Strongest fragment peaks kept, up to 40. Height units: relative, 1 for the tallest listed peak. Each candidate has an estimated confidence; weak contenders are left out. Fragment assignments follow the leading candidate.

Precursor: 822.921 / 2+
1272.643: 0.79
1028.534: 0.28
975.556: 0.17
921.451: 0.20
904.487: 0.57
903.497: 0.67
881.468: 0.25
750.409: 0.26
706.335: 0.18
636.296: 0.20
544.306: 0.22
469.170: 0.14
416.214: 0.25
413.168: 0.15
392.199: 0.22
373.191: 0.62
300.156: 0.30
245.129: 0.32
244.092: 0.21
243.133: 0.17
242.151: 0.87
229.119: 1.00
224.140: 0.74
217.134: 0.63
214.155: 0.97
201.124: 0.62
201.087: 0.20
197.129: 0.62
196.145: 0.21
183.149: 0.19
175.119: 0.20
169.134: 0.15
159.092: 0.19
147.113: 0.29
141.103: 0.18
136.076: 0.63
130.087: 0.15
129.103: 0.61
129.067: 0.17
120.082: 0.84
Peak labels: 214.155 is a(2), 242.151 is b(2), 120.082 is immonium F, 1272.643 is y(11), 224.140 is b(2)-H2O, 373.191 is b(3), 129.103 is y(1)-H2O, 147.113 is y(1), 1028.534 is y(9), 750.409 is y(7), 881.468 is y(8), 392.199 is internal PFF, 130.087 is y(1)-NH3
Proposed sequence: QLMPFFMTLNGAFK
How sure: 90%
Modifications: none
Matched intensity: 44%
Bond coverage: 6 of 13
Protein: Protein DOP1B (DOP1B, Q9Y3R5)
Protein positions: 2242-2255
Protein's organism: Homo sapiens
Observed mass: 1643.827 Da

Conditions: Sample species: Homo sapiens. Recorded for this sample: material: colon mucosa biopsy; clinical group: rheumatoid arthritis, gastrointestinal healthy; method: label-free LC-MS/MS, Q Exactive Plus, positive DDA. The proteins had been digested by trypsin. Fragment ions were generated by HCD.